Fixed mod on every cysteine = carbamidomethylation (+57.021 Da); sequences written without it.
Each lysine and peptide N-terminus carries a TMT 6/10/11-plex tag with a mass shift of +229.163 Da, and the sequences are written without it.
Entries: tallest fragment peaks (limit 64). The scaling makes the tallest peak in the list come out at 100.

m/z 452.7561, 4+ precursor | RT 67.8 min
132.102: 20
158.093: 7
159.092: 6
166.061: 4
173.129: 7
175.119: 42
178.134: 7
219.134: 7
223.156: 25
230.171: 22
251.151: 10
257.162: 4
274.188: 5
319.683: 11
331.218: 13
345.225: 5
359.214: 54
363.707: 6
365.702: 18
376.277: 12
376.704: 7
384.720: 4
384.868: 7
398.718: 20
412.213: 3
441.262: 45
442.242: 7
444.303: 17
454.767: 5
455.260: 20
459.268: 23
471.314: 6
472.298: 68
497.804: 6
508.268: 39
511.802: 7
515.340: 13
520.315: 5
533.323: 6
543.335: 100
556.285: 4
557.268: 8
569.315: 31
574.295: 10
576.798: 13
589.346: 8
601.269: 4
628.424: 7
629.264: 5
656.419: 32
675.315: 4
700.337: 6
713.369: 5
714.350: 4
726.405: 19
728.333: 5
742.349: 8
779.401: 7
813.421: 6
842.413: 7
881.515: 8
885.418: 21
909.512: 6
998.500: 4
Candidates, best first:
* EIAIHIGDRDNAVR	0.99
Modifications: only the fixed ones; Chemical formula: C74[13C]4H131N24[15N]O24; Mass error: +2.7 ppm; Share of listed intensity explained: 63%; Cleavages seen: 11 of 13
Fragment ions: 158.093 [y1-NH3], 175.119 [y1], 223.156 [int(IH-CO)], 230.171 [tag ion], 251.151 [int(IH)], 257.162 [y2-NH3], 274.188 [y2], 331.218 [a1], 345.225 [y3], 359.214 [b1], 365.702 [y6^2], 384.868 [y10^3], 442.242 [y4-NH3], 444.303 [a2], 459.268 [y4], 472.298 [b2], 508.268 [y9^2], 515.340 [a3], 543.335 [b3], 556.285 [y5-H2O], 557.268 [y5-NH3], 574.295 [y5], 576.798 [y10^2], 628.424 [a4], 656.419 [b4], 713.369 [y6-NH3], 885.418 [y8-NH3], 998.500 [y9-NH3]

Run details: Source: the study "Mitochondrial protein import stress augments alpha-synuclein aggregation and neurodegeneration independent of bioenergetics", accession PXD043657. The sample originates from Mus musculus. Recorded for this sample: material: spinal cord, Triton X-100 insoluble fraction; extract: 0.5% Triton X-100 insoluble fraction. The digest was prepared with trypsin. Instrument used: Orbitrap Fusion Lumos.